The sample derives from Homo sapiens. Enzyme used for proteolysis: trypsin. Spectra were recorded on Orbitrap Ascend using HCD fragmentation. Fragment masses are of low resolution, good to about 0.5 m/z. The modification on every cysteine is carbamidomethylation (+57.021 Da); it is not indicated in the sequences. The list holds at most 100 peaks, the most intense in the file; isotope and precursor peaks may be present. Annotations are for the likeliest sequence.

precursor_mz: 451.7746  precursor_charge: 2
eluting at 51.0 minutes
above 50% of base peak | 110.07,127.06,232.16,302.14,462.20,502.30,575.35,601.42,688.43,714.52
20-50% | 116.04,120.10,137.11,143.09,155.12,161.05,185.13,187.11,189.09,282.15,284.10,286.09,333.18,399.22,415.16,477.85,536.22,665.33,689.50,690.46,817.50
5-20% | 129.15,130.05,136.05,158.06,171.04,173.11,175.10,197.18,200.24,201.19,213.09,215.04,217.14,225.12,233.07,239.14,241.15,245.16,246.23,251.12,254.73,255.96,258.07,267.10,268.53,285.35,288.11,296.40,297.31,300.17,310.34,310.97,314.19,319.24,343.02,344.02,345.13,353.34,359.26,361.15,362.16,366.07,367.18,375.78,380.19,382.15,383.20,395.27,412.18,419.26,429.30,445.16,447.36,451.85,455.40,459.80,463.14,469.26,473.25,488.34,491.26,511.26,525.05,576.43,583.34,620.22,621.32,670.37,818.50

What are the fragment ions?
120.10	immonium F
137.11	y_1-H2O
155.12	y_1
161.05	a_2
171.04	b_2-H2O
189.09	b_2
284.10	b_3-H2O or y_2-H2O
302.14	b_3 or y_2
383.20	b_4-H2O
415.16	y_3
488.34	b_5
502.30	y_4
601.42	y_5
714.52	y_6

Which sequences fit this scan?
STIVSIFK(+8) (firm)

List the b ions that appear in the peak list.
b2 and b5.

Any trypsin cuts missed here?
No missed sites.